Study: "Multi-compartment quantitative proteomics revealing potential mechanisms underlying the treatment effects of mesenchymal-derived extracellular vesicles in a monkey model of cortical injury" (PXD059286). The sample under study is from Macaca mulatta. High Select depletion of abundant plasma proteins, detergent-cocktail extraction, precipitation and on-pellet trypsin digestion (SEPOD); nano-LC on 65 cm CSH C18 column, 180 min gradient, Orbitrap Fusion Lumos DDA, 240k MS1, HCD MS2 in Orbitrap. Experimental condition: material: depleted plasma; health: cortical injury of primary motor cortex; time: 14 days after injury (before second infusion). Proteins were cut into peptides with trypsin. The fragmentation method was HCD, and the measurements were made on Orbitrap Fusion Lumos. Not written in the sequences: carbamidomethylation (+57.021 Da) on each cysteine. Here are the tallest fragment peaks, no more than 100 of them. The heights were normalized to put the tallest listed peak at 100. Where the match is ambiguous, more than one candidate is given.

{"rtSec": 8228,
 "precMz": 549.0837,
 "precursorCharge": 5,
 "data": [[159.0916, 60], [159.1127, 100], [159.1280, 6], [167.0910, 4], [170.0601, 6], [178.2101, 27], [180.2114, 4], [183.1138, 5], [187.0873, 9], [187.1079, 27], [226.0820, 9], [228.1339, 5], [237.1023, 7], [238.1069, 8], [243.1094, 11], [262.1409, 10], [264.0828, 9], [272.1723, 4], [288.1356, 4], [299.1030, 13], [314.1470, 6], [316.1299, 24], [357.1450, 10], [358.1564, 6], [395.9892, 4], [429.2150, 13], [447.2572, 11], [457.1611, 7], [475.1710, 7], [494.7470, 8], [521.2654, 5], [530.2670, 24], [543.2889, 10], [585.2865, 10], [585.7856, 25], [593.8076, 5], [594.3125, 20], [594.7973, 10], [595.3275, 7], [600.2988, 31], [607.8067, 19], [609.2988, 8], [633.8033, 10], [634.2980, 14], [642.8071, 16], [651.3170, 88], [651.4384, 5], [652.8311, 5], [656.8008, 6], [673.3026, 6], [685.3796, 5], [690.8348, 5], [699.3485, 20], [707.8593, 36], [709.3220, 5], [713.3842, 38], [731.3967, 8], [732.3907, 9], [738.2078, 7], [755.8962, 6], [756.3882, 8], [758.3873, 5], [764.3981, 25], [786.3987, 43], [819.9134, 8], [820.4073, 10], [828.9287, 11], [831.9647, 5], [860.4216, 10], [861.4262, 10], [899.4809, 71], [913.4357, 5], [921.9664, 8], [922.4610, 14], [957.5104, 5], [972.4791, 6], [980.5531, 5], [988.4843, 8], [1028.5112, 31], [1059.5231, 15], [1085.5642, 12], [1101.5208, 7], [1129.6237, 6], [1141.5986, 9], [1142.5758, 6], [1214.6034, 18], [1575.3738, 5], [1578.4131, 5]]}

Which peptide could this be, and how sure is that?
{"SVGGKEDLIWELLNQAQEHFGKDK": "99%"}

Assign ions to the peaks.
a2 159.1127
y11^2 651.3170
b9 899.4809
imm W 159.0916
b8 786.3987
y6-H2O 713.3842
y12^2 707.8593
b2 187.1079
y10-NH3^2 585.7856
y13^2 764.3981
y9^2 530.2670
internal-WE 316.1299
y12-NH3^2 699.3485
b11^2 607.8067
b11 1214.6034
y11-NH3^2 642.8071
y9 1059.5231
y15^2 M+1 922.4610
internal-IWE 429.2150
b10 1085.5642
y4 447.2572
internal-NQ 243.1094
y14^2 828.9287
y14-NH3^2 820.4073
y10-H2O^2 585.2865
y2 262.1409
y7 M+1 861.4262
b10^2 543.2889
y7 860.4216
y6 731.3967
y15^2 921.9664
y8^2 494.7470
y8 988.4843
y14-H2O^2 819.9134
y13-NH3^2 755.8962
internal-NQA 314.1470
internal-LN 228.1339
y15-NH3^2 913.4357
y9-H2O^2 521.2654
internal-WE-CO 288.1356

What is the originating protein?
Serotransferrin (TF, F7DHR8), residues 274 to 297 (not unique: other genes encoding it, 1).

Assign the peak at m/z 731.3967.
m/z 731.3967 is y6: the last 6 residues (HFGKDK), charge 1+.

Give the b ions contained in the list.
b2, b8, b9, b10 and b11.